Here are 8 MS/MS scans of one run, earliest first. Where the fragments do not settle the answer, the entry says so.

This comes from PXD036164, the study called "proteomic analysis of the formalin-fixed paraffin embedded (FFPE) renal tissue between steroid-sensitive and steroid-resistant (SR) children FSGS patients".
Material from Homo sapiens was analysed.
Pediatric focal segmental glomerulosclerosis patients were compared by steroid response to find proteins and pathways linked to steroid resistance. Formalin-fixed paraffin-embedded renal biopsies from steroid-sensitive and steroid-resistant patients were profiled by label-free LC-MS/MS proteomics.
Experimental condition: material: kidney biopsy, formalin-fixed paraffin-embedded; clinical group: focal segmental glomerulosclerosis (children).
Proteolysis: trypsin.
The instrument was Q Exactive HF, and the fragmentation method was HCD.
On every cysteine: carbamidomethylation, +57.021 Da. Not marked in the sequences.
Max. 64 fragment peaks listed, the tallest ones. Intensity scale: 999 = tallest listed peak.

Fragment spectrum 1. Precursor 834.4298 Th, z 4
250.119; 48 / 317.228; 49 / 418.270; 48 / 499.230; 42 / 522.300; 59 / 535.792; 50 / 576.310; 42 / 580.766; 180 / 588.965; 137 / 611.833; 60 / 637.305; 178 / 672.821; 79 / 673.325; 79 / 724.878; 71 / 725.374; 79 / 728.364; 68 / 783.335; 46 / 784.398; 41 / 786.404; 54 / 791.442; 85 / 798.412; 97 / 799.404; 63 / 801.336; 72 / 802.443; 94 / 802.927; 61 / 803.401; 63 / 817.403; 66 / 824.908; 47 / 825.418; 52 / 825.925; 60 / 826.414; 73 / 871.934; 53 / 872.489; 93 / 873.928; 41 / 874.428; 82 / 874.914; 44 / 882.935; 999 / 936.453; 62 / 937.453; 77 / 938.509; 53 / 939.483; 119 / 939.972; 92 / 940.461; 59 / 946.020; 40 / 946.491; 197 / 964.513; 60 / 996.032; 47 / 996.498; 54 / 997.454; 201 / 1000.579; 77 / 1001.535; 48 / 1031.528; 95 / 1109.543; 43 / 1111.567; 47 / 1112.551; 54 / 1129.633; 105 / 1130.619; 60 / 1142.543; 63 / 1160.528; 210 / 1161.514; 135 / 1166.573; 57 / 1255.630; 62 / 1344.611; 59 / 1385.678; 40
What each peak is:
| m/z | ion |
|---|---|
| 317.228 | y2 |
| 964.513 | y8 |
| 1255.630 | y11 |
| 728.364 | y13++ |
| 882.935 | y16++ |
| 588.965 | y16+++ |
| 939.483 | y17++ |
| 996.032 | y18++ |
| 1031.528 | y19++ |
| 801.336 | b8 |
| 997.454 | b10 |
| 1160.528 | b11 |
| 1344.611 | b13 |
| 825.418 | y15-H2O++ |
| 873.928 | y16-H2O++ |
| 874.428 | y16-NH3++ |
| 825.925 | y15-H2O++ isotope |
Best hit: SPEEGAETPVYLALLPPDAEGPHGQFVSEK[+14.0157]R (0.35)

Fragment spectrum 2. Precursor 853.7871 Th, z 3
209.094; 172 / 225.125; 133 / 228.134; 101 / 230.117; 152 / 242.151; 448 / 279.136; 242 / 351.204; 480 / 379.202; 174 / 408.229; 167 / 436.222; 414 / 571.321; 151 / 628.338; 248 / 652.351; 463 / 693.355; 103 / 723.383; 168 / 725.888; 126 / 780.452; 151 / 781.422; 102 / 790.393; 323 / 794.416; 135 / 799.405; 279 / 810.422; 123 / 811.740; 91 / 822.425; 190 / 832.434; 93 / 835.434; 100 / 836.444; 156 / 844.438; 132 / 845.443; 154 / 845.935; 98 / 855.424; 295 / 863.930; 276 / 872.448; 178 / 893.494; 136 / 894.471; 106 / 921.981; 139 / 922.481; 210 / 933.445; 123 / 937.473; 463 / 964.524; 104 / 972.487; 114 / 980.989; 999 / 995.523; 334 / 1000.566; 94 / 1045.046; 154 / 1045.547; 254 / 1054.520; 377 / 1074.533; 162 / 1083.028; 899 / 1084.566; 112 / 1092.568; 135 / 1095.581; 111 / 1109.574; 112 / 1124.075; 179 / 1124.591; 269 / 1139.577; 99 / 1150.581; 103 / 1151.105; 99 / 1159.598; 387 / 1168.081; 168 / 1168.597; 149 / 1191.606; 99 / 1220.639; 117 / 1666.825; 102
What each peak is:
| m/z | ion |
|---|---|
| 351.204 | y3 |
| 408.229 | y4 |
| 652.351 | y6 |
| 723.383 | y7 |
| 794.416 | y8 |
| 893.494 | y9 |
| 1109.574 | y11 |
| 872.448 | y16++ |
| 921.981 | y17++ |
| 995.523 | y18++ |
| 1045.046 | y19++ |
| 1095.581 | y20++ |
| 1124.075 | y21++ |
| 1159.598 | y22++ |
| 242.151 | b2 |
| 725.888 | b13++ |
| 1666.825 | b15 |
| 863.930 | y16-NH3++ |
| 1150.581 | y22-H2O++ |
| 225.125 | b2-NH3 |
| 1124.591 | b22-H2O++ |
| 230.117 | int. AGT |
| 922.481 | y17++ isotope |
| 1045.547 | y19++ isotope |
Best hit: LQAGTVFVNTYNK[+14.0157]TDVAAPFGGFK (0.75)

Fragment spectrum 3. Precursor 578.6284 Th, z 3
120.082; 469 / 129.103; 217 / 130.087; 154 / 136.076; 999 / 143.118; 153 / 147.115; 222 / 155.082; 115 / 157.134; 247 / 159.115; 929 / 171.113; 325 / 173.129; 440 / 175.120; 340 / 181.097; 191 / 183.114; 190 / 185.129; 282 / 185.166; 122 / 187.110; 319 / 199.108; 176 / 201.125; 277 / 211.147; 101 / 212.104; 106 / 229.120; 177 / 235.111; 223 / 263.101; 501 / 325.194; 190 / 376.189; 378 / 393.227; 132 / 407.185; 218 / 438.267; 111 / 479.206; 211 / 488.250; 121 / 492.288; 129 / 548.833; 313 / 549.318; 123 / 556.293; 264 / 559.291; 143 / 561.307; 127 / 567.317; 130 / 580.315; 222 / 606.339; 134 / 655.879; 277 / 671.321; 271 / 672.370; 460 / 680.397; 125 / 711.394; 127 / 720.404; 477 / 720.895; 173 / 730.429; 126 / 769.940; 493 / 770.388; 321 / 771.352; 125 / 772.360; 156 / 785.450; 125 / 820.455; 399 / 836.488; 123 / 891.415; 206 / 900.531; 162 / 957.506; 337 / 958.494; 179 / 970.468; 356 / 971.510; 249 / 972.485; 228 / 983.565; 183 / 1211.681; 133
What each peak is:
| m/z | ion |
|---|---|
| 175.120 | y1 |
| 393.227 | y3 |
| 556.293 | y4 |
| 671.321 | y5 |
| 891.415 | y7 |
| 567.317 | b5 |
| 680.397 | b6 |
| 129.103 | a1 |
| 120.082 | imm(F) |
| 136.076 | imm(Y) |
Best hit: K[+27.9949]PLEALYGYDYFAR (0.45)

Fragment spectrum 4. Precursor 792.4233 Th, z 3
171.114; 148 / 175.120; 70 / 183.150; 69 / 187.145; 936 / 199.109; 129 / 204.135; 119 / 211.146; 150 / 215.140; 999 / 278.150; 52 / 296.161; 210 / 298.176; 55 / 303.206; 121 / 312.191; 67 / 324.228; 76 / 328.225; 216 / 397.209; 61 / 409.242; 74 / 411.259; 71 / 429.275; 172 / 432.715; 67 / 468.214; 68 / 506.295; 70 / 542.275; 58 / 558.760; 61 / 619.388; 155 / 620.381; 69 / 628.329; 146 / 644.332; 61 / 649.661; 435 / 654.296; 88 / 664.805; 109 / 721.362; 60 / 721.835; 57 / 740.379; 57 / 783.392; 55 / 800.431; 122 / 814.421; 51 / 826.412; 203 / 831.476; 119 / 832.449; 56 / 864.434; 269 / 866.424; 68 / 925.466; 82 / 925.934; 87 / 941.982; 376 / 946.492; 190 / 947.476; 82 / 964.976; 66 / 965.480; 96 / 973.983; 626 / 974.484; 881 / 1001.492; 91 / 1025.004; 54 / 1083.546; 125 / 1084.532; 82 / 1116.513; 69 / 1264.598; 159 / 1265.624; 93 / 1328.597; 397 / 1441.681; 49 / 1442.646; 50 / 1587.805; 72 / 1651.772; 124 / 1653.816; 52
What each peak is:
| m/z | ion |
|---|---|
| 468.214 | y4 |
| 654.296 | y5 |
| 864.434 | y7 |
| 432.715 | y7++ |
| 1001.492 | y8 |
| 1116.513 | y9 |
| 558.760 | y9++ |
| 1328.597 | y11 |
| 664.805 | y11++ |
| 1441.681 | y12 |
| 826.412 | y14++ |
| 925.466 | y16++ |
| 973.983 | y17++ |
| 215.140 | b2 |
| 328.225 | b3 |
| 429.275 | b4 |
| 800.431 | y7-CH4SO |
| 1264.598 | y11-CH4SO |
| 964.976 | y17-H2O++ |
| 965.480 | y17-NH3++ |
| 411.259 | b4-H2O |
| 187.145 | a2 |
| 171.114 | int. TP-CO |
| 183.150 | int. PI-CO |
| 199.109 | int. TP |
| 211.146 | int. PI |
| 278.150 | int. TPP-H2O |
| 296.161 | int. TPP |
| 312.191 | int. ITP |
| 324.228 | int. PII |
| 397.209 | int. TPPT |
| 619.388 | int. PPTPII |
| 974.484 | y17++ isotope |
Best hit: TIITPPTPIIPDDHPLWM[+15.9949]SSK (0.99)

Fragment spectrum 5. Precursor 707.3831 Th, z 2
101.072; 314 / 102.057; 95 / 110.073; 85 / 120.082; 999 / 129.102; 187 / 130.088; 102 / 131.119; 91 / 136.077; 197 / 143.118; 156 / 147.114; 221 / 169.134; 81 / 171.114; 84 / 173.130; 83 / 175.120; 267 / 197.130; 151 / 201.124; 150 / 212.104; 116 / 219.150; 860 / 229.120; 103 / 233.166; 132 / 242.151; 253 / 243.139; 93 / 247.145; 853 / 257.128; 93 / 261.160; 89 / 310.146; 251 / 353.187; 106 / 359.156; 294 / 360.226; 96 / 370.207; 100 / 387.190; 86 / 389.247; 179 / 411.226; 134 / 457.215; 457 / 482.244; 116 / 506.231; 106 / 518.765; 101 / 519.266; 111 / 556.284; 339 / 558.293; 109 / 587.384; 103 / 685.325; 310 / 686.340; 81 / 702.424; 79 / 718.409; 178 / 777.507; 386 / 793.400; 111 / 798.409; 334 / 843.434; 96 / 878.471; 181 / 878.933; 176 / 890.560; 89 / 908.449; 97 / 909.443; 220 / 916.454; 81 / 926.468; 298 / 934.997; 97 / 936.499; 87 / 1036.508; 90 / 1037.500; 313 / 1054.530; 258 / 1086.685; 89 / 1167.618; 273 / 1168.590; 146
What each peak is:
| m/z | ion |
|---|---|
| 147.114 | y1 |
| 310.146 | y2 |
| 457.215 | y3 |
| 556.284 | y4 |
| 685.325 | y5 |
| 798.409 | y6 |
| 926.468 | y7 |
| 1054.530 | y8 |
| 1167.618 | y9 |
| 247.145 | b2 |
| 360.226 | b3 |
| 129.102 | y1-H2O |
| 130.088 | y1-NH3 |
| 908.449 | y7-H2O |
| 909.443 | y7-NH3 |
| 1036.508 | y8-H2O |
| 1037.500 | y8-NH3 |
| 518.765 | y8-H2O++ |
| 219.150 | a2 |
| 201.124 | int. EV-CO |
| 229.120 | int. EV |
| 233.166 | int. FL-CO |
| 242.151 | int. LQ |
| 257.128 | int. QQ |
| 261.160 | int. FL |
| 101.072 | imm(Q) |
| 102.057 | imm(E) |
| 120.082 | imm(F) |
| 519.266 | y8-H2O++ isotope |
Best hit: VFLQQLEVFM[+31.9898]K (0.90)

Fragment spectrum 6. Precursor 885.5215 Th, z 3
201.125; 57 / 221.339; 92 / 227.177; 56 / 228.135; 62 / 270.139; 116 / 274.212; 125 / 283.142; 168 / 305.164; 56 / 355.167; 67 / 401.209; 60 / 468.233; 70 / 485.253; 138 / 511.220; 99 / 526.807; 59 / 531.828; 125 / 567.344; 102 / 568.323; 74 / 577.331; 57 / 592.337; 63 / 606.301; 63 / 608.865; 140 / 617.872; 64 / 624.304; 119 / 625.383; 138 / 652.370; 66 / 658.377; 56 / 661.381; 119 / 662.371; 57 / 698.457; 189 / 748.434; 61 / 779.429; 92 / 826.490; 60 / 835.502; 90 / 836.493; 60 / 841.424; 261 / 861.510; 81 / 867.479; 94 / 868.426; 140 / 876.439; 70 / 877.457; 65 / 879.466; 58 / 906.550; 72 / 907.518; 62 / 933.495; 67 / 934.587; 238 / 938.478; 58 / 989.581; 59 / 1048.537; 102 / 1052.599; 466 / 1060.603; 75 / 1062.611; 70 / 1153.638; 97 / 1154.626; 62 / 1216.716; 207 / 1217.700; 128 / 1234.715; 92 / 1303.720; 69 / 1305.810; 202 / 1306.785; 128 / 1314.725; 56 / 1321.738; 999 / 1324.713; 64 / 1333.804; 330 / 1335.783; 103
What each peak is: no ion series assigned
Best hit: none found

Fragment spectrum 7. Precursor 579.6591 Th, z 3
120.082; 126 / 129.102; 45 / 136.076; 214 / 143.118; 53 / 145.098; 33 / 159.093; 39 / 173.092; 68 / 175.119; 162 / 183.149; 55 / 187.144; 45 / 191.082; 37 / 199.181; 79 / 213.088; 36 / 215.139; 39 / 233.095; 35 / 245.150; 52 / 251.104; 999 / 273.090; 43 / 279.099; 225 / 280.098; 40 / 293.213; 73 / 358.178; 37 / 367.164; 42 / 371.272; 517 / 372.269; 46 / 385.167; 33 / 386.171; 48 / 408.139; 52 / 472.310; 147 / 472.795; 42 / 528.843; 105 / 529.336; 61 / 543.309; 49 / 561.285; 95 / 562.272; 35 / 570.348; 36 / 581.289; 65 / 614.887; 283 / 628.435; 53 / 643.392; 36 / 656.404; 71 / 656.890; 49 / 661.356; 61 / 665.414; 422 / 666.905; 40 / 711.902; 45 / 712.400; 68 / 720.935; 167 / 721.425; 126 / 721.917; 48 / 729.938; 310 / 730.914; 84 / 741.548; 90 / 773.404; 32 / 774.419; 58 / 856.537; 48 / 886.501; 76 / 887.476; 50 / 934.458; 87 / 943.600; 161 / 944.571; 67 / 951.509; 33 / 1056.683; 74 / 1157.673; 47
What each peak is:
| m/z | ion |
|---|---|
| 175.119 | y1 |
| 741.548 | y6 |
| 371.272 | y6++ |
| 943.600 | y8 |
| 1056.683 | y9 |
| 528.843 | y9++ |
| 614.887 | y11++ |
| 665.414 | y12++ |
| 729.938 | y13++ |
| 279.099 | b2 |
| 408.139 | b3 |
| 656.404 | y12-H2O++ |
| 656.890 | y12-NH3++ |
| 720.935 | y13-H2O++ |
| 721.425 | y13-NH3++ |
| 773.404 | b14-NH3++ |
| 251.104 | a2 |
| 145.098 | int. TA-CO |
| 173.092 | int. TA |
| 187.144 | int. TL-CO |
| 215.139 | int. TL |
| 136.076 | imm(Y) |
Best hit: DYETATLSDIK[+28.0313]ALIR (0.85)

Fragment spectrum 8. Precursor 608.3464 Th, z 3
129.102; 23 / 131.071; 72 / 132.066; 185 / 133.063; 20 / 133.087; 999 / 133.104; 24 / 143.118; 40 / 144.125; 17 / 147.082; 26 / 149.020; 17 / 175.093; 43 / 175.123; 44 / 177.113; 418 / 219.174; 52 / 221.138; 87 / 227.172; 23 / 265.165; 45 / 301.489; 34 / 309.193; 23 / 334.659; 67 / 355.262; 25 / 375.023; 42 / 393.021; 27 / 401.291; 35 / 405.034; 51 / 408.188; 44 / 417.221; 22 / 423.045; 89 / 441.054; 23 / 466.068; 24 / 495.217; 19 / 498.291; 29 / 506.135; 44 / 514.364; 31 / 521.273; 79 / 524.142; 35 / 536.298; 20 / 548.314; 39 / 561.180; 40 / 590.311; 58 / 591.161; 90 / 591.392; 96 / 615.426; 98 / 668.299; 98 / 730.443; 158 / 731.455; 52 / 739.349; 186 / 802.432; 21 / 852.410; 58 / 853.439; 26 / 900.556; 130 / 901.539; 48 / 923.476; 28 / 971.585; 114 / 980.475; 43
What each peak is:
| m/z | ion |
|---|---|
| 401.291 | y3 |
| 514.364 | y4 |
| 615.426 | y5 |
| 730.443 | y6 |
| 900.556 | y8 |
| 971.585 | y9 |
| 408.188 | b3 |
| 521.273 | b4 |
| 668.299 | b5 |
| 334.659 | b5++ |
| 739.349 | b6 |
| 923.476 | b8 |
| 980.475 | b9 |
Best hit: [+27.9949]-EHLLM[+15.9949]ALAGIDTLLIR (0.85)